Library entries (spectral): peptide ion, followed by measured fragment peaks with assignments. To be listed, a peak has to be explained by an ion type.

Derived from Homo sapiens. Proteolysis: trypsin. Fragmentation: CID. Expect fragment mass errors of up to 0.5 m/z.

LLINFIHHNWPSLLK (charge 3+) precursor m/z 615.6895
227.16 4 b2
540.51 13 y13³⁺ or y5-NH3
552.00 3 b9²⁺
557.43 4 y5
558.39 1 y5 M+1
566.56 3 y9²⁺
578.24 9 y14³⁺
645.08 3 b10²⁺
736.85 2 b12²⁺
753.64 30 y12²⁺
793.76 2 b13²⁺
810.22 100 y13²⁺
866.80 13 y14²⁺
Confidence: 99%

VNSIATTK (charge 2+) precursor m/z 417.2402
197.01 4 b2-NH3
214.00 12 b2
248.17 1 y2
301.20 4 b3
349.17 3 y3
396.11 3 b4-H2O
397.19 4 b4-NH3
402.20 4 y4-H2O
408.31 100 parent-H2O²⁺
533.32 7 y5
602.34 4 y6-H2O
620.34 47 y6
621.33 3 y6 M+1
716.38 2 y7-H2O
734.40 9 y7
Confidence: 99%

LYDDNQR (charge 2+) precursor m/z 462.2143
135.96 6 immonium Y
249.11 41 a2
277.08 20 b2
303.14 1 y2
392.14 5 b3
393.30 1 b3 M+1
405.82 9 y6²⁺
417.26 5 y3
418.38 2 y3 M+1
507.21 2 b4
532.34 8 y4
533.45 1 y4 M+1
647.30 100 y5
648.34 24 y5 M+1
810.35 11 y6
811.44 4 y6 M+1
Confidence: 98%